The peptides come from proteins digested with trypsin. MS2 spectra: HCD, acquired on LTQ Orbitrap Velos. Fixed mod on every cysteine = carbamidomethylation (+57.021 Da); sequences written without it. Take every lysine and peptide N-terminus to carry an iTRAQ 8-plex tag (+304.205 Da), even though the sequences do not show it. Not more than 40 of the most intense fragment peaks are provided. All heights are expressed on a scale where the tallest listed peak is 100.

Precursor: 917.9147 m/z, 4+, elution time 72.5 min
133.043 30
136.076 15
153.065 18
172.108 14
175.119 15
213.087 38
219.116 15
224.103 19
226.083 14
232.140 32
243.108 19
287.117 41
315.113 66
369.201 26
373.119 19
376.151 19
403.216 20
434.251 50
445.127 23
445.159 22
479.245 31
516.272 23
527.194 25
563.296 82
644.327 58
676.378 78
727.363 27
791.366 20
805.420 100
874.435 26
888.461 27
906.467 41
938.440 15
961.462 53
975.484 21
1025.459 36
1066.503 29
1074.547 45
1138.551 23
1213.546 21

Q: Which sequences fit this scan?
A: EELETCM[+15.9949]VNQSPGCPDYSILSFM[+15.9949]GAFHGR [high, 99%]

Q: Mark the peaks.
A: C(cam) immonium = 133.043 | Y immonium = 136.076 | y1 = 175.119 | PD internal = 213.087 | AF internal = 219.116 | y2 = 232.140 | NQ internal = 243.108 | PGC internal = 315.113 | y3 = 369.201 | CPD internal = 373.119 | PDY internal = 376.151 | b1 = 434.251 | y4 = 516.272 | PGCPD internal = 527.194 | b2 = 563.296 | y6 = 644.327 | b3 = 676.378 | y7-CH4SO = 727.363 | y7 = 791.366 | b4 = 805.420 | y8-CH4SO = 874.435 | b5-H2O = 888.461 | b5 = 906.467 | y8 = 938.440 | y9-CH4SO = 961.462 | y9 = 1025.459 | b6 = 1066.503 | y10-CH4SO = 1074.547 | y10 = 1138.551 | b7 = 1213.546